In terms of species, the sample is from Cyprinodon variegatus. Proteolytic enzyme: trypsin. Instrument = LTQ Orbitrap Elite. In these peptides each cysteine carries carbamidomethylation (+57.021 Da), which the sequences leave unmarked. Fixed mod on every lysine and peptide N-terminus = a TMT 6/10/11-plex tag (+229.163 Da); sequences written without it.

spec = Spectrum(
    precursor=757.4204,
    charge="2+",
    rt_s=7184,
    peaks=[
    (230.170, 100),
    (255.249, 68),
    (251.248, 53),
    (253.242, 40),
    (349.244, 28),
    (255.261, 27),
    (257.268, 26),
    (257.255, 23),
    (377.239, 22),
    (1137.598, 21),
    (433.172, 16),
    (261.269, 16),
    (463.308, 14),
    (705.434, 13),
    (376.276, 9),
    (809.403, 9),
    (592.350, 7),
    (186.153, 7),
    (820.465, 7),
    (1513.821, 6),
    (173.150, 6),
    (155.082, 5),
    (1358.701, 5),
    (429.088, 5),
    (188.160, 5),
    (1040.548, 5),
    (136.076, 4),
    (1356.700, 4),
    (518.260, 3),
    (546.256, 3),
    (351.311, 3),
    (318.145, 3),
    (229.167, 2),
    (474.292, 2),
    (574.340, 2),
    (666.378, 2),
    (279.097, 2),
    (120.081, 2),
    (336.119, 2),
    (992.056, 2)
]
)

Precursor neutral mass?
Multiplying (m/z − 1.00728) by 2 gives a neutral mass of 1512.826 Da.

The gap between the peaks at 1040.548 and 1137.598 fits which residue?
Peak-to-peak difference 97.050; matches proline (P), residue mass 97.053.

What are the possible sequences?
#1 FPGYDLESK	very strong

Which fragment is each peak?
230.170 tag ion, 349.244 a1, 377.239 b1, 1137.598 y8, 433.172 internal PGYD, 463.308 y2, 705.434 y4, 376.276 y1, 809.403 b5, 592.350 y3, 820.465 y5, 1513.821 prec, 1040.548 y7, 136.076 Imm-Y, 546.256 internal PGYDL, 318.145 internal PGY, 474.292 b2, 574.340 y3-18, 120.081 Imm-F, 336.119 internal GYD